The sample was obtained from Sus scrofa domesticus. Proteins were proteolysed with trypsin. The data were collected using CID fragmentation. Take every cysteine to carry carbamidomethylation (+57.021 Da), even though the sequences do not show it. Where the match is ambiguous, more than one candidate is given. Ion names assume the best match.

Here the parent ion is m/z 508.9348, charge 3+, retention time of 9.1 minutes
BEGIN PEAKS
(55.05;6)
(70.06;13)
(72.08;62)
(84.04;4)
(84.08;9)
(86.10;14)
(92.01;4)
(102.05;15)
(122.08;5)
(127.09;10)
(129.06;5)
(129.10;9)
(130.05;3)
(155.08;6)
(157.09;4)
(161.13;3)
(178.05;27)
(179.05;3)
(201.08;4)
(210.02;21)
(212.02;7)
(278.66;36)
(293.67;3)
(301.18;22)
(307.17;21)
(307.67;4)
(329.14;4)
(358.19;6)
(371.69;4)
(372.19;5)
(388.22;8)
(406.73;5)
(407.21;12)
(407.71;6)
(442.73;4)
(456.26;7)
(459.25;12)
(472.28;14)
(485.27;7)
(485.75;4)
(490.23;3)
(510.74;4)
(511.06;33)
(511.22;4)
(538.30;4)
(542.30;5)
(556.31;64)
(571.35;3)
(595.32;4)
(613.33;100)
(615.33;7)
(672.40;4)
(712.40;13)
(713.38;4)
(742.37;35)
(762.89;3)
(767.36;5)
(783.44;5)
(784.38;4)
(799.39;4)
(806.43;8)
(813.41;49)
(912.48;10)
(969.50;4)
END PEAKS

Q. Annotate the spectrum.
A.
y3 301.18
y4 388.22
y5 459.25
y6 556.31
y6 2+ 278.66
y8 712.40
y9 783.44
b2 2+ 122.08
b3 372.19
b4 485.27
b5 542.30
b6 613.33
b6 2+ 307.17
b7 742.37
b7 2+ 371.69
b8 813.41
b8 2+ 407.21
b9 912.48
b10 969.50
y1-H2O 129.10
y6-H2O 538.30
b6-H2O 595.32
int. GP-CO 127.09
int. GP 155.08
imm(P) 70.06
imm(V) 72.08
imm(K-NH3) 84.08
imm(L/I) 86.10

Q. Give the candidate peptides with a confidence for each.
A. KNELGAEAVGPASPGK 99%

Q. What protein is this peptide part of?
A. Oviduct-specific glycoprotein (OVGP1, Q28990), residues 274 to 289 (not unique: other genes encoding it, 4).

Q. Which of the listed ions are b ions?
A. b2, b3, b4, b5, b6, b7, b8, b9 and b10.